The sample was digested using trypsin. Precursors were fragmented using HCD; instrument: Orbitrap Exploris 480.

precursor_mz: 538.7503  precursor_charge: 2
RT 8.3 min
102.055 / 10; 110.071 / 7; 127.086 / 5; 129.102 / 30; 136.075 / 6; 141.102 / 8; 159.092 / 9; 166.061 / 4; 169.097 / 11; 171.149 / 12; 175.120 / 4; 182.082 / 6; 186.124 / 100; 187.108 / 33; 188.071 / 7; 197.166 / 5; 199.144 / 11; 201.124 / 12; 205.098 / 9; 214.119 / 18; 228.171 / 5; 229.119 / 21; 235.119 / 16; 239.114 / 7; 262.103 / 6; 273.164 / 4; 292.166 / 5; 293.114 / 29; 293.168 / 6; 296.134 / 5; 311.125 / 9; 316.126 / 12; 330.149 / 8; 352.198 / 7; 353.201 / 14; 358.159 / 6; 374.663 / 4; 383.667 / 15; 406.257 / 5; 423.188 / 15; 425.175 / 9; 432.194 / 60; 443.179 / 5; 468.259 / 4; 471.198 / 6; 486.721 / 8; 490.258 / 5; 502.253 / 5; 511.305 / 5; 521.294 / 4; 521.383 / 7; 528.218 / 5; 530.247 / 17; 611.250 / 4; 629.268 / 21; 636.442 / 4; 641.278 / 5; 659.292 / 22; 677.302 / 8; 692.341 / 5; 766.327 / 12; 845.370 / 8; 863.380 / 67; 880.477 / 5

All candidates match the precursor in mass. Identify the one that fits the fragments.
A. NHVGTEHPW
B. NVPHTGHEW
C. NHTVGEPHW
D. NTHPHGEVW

B: NVPHTGHEW. The matched b and y ions number 1 for A, 9 for B, 1 for C and 1 for D.

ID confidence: very strong, 99%
Peaks accounted for: 102.055 immonium E, 110.071 immonium H, 159.092 immonium W, 186.124 a2, 205.098 y1, 214.119 b2, 235.119 internal-PH, 239.114 internal-HT, 296.134 internal-HTG, 316.126 y2-H2O, 374.663 y6-H2O(2+), 383.667 y6(2+), 423.188 y7-H2O(2+), 425.175 internal-TGHE, 432.194 y7(2+), 471.198 y3, 528.218 y4, 530.247 internal-PHTGH, 629.268 y5, 659.292 internal-PHTGHE, 766.327 y6, 845.370 y7-H2O, 863.380 y7